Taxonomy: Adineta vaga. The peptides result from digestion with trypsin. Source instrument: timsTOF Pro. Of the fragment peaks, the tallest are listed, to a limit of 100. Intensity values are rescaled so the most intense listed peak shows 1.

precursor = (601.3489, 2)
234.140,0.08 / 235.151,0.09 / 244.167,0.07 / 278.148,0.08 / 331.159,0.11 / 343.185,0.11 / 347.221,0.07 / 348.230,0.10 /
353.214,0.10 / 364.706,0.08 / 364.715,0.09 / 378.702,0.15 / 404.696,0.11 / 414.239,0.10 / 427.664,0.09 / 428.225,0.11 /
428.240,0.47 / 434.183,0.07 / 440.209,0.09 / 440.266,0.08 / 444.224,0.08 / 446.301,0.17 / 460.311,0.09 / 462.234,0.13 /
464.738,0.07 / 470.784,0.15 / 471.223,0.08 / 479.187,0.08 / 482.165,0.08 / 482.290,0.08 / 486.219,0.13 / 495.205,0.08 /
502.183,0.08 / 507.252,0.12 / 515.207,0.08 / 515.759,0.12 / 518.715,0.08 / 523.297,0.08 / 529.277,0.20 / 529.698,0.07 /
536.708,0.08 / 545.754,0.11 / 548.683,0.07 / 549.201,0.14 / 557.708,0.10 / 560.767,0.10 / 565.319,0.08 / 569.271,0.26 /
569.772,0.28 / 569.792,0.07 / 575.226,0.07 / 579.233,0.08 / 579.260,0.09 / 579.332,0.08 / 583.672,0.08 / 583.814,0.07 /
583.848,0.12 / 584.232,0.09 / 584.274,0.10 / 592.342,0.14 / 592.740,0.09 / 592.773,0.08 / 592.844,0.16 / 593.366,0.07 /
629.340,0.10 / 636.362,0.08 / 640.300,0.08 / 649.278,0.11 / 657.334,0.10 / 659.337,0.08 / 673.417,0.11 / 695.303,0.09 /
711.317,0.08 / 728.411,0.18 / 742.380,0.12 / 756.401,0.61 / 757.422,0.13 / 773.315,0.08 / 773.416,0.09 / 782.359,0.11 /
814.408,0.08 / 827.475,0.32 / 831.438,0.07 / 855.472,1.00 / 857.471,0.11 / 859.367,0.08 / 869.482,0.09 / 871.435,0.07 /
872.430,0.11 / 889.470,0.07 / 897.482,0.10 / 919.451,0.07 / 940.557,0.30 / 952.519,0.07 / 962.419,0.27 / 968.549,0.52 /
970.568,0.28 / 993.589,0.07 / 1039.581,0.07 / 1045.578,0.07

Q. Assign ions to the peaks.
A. y4 = 446.30 | y7 +GAV = 673.42 | y10 +KED = 1045.58 | y10++ = 523.30 | b3 +RKE = 414.24 | b4 +D = 529.28 | b6 +GA = 657.33 | b7 +V = 756.40 | b7++ = 378.70 | b8 +V = 855.47 | b8++ = 428.24 | b9 +I = 968.55 | b5-NH3 = 569.27 | b6-NH3 = 640.30 | a6 = 629.34 | a8 = 827.48 | a9 = 940.56 | parent-H2O++ = 592.34 | parent-NH3++ = 592.84

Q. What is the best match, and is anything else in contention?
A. {"RKEDGAVVISK": "firm, 98%"}